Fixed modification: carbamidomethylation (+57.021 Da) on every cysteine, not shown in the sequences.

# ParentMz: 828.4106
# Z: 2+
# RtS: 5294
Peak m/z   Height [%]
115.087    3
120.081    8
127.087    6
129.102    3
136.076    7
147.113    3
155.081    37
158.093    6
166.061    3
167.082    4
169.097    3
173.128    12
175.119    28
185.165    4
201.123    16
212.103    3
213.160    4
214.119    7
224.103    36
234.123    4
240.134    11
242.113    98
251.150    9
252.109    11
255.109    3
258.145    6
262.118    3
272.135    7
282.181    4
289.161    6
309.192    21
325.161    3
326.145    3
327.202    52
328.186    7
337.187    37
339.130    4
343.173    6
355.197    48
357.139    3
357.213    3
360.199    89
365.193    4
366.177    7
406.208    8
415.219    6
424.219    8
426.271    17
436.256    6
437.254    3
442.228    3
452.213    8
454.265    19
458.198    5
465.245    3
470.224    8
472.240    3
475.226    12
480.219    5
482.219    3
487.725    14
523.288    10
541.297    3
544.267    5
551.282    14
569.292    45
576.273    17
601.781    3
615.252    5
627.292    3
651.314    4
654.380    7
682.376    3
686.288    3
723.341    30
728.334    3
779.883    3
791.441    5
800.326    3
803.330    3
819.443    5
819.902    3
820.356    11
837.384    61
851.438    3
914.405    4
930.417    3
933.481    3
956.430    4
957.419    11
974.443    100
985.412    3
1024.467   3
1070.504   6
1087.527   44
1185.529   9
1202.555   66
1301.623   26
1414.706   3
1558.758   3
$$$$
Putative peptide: PGSLVDIHNFTDANR (confident)
Modifications: none | Elemental formula: C71H110N22O24 | Calculated monoisotopic mass: 1654.8063 Da | Matched intensity: 88% | Bond coverage: 14 of 14 | Taxon: Staphylococcus aureus | Observed mass: 1654.807 Da | Order taken from the database: none
Annotation: y8 = 974.443 | b3 = 242.113 | y3 = 360.199 | y10 = 1202.555 | y7 = 837.384 | a4 = 327.202 | b4 = 355.197 | b6 = 569.292 | y9 = 1087.527 | b2 = 155.081 | b4-H2O = 337.187 | b3-H2O = 224.103 | y6 = 723.341 | y1 = 175.119 | y11 = 1301.623 | b5 = 454.265 | y5 = 576.273 | a5 = 426.271 | int(SL) = 201.123 | b6-H2O = 551.282 | y8++ = 487.725 | int(SL-CO) = 173.128 | y4 = 475.226 | y8-NH3 = 957.419 | int(HN) = 252.109 | y7-NH3 = 820.356 | int(GSL-H2O) = 240.134 | int(IH) = 251.150 | y10-NH3 = 1185.529 | imm(F) = 120.081 | y2-NH3 = 272.135 | int(DIH) = 366.177 | a7 = 654.380 | int(LVD) = 328.186 | a3 = 214.119 | y1-NH3 = 158.093 | b5-H2O = 436.256 | a2 = 127.087 | int(GSL) = 258.145 | int(SLVD) = 415.219 | y2 = 289.161 | y9-NH3 = 1070.504 | y3-NH3 = 343.173 | b8 = 819.443 | a8 = 791.441 | int(DIHN) = 480.219 | y4-NH3 = 458.198 | y9++ = 544.267 | int(LV-CO) = 185.165 | int(NF-CO) = 234.123 | y8-H2O = 956.430 | y11++ = 651.314 | int(LV) = 213.160 | int(IHN) = 365.193 | y12 = 1414.706 | y14++ = 779.883 | y10++ = 601.781 | b7 = 682.376 | int(NF) = 262.118 | p-NH3++ = 819.902 | int(VDIH) = 465.245 | a6 = 541.297 | b9 = 933.481 | int(GSLV) = 357.213 | y14 = 1558.758

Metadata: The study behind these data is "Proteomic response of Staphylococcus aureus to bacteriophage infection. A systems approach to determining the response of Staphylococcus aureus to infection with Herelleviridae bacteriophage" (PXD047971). Origin (species): Staphylococcus aureus. The digest was prepared with trypsin. What were the spectra measured on? Q Exactive HF.